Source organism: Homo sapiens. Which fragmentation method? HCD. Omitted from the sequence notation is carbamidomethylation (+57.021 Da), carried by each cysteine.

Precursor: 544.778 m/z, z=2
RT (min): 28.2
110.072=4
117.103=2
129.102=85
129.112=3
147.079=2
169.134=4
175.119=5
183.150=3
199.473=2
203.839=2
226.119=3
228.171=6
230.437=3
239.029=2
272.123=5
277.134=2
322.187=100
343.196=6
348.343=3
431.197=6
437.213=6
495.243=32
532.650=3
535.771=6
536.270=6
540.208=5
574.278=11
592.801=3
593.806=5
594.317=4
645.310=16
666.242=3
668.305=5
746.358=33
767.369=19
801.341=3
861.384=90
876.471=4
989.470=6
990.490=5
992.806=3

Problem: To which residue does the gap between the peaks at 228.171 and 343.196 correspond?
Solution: It works out to 115.025, which fits aspartate (D) (residue mass 115.027).

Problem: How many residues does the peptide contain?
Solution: Its length is 9 residues.

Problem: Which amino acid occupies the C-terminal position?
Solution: R = arginine.

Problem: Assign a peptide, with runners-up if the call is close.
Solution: VKDTAHDFR (99%)

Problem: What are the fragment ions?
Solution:
immonium H	110.07
y1+	175.12
b2+	228.17
y2+	322.19
b3+	343.20
y7++	431.20
y3+	437.21
y8++	495.24
prec-H2O++	535.77
prec-NH3++	536.27
y4+	574.28
y5+	645.31
y6+	746.36
b7+	767.37
y7+	861.38
y8+	989.47

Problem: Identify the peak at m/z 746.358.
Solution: m/z 746.358 is labelled y6+, which refers to the last 6 residues (TAHDFR), charge 1+.